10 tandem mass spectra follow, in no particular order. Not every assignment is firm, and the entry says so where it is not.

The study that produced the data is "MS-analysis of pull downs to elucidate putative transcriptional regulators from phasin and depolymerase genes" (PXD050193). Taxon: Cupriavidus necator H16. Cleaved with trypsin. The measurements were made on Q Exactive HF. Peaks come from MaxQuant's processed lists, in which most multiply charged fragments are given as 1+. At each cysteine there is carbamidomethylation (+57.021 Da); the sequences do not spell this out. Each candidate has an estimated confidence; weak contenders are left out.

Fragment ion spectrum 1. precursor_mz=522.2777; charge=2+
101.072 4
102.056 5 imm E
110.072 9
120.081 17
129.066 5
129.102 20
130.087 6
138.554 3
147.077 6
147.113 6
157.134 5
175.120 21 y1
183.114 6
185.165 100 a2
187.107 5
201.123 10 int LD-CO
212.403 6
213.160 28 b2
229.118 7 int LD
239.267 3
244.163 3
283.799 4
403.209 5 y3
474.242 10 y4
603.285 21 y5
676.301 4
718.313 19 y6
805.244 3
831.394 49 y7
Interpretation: LVLDEANNR (confidence 0.99)

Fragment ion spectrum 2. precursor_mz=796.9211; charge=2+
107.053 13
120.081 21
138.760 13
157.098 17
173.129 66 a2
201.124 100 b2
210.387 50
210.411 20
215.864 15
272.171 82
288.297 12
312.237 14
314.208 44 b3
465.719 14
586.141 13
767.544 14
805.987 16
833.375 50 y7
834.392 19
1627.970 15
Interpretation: TVLLYGIPNCDTVK (confidence 0.60)

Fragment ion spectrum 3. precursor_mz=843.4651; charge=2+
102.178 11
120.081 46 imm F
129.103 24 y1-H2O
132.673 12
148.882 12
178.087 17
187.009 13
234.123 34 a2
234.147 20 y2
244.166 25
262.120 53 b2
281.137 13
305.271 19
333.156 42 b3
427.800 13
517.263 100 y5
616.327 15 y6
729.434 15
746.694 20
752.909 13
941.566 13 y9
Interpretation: NFAANQVVLIVPADSK (confidence 0.90)

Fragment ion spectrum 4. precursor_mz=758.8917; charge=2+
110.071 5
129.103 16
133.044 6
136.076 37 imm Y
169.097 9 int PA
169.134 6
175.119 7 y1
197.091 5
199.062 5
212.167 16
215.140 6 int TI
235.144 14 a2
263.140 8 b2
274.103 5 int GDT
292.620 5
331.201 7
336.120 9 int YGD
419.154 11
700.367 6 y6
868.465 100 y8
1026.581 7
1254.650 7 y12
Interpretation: VYGDTIPAPVSNQR (confidence 0.90)

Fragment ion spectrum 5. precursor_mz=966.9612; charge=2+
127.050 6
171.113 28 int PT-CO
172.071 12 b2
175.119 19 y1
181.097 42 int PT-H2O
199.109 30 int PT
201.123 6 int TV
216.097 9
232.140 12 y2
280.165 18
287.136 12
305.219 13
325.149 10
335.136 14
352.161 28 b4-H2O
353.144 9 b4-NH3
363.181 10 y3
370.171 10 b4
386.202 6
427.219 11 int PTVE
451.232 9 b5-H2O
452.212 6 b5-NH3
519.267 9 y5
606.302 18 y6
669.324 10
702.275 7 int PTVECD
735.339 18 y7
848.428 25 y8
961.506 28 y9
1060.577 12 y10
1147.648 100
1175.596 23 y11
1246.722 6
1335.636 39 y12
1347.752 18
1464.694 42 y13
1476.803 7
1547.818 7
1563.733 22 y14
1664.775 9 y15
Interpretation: GNPTVECDVLLESGVMGR (confidence 0.99)

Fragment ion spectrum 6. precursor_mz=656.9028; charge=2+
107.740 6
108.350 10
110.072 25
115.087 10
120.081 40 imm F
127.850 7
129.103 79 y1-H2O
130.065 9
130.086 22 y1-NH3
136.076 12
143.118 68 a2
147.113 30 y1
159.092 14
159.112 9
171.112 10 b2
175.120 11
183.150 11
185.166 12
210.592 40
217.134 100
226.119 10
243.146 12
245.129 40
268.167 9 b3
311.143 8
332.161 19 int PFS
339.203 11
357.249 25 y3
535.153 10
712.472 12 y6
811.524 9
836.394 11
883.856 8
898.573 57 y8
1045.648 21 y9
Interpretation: GLPFSVLNKPLK (confidence 0.99)

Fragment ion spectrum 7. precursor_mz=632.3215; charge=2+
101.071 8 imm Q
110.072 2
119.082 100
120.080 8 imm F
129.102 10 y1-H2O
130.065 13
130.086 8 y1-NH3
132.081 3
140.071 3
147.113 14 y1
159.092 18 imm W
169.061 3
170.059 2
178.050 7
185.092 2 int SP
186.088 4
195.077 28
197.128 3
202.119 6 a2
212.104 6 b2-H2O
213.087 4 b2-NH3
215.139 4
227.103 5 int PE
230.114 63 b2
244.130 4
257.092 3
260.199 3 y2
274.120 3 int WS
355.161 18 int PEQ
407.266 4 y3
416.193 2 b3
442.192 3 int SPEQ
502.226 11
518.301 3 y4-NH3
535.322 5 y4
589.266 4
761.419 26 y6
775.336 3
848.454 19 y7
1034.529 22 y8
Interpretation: TQWSPEQFIK (confidence 0.99)

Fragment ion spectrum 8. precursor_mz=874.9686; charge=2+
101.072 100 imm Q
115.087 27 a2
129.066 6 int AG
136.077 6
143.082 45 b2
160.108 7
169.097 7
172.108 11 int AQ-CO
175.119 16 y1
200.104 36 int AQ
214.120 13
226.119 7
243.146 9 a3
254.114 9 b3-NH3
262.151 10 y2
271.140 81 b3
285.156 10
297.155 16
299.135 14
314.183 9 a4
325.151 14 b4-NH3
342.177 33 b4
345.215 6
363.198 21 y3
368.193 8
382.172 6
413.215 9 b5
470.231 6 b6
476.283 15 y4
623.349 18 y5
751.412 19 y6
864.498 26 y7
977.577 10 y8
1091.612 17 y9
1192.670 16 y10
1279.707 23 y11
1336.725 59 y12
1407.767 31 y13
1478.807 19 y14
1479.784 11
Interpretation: AAQAAGSTNILQFLTSR (confidence 0.99)

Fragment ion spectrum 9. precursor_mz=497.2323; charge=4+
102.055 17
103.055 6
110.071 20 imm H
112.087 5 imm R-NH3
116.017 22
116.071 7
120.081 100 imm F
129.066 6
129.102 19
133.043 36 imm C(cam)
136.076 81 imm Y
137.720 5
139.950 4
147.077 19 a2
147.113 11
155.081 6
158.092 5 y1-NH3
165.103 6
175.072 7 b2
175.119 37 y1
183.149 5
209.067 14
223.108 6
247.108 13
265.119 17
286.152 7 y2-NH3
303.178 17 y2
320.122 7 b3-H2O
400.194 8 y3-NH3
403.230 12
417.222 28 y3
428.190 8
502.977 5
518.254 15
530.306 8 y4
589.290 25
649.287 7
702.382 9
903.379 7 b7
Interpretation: SSYYQHHVFFCLNQR (confidence 0.90)

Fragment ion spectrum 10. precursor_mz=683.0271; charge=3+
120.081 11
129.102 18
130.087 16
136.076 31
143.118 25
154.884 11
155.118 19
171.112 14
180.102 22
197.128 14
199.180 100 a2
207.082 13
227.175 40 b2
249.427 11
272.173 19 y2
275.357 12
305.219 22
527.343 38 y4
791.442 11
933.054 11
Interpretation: LLM(+15.99)SDM(+15.99)LVLATGQDVRPR (confidence 0.60)